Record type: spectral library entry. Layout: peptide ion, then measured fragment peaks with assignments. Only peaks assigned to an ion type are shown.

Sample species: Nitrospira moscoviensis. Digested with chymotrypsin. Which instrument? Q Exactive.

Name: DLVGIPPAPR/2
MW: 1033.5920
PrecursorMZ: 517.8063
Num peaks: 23
72.082 35 immonium V
86.097 100 immonium L/I
88.040 3 a1
141.103 3 int PA-CO
143.118 6 int GI-CO
169.098 4 int PA
171.113 3 int GI
175.120 3 y1
185.165 5 int LV-CO
201.124 48 a2
213.161 3 int LV
229.119 39 b2
255.145 4 y2-NH3
266.150 4 int PPA
269.162 11 y5^2
328.188 9 b3
357.213 3 a4
385.208 17 b4
440.264 5 y4
520.290 9 y5-NH3
537.316 63 y5
707.421 20 y7
806.489 6 y8
Confidence: very strong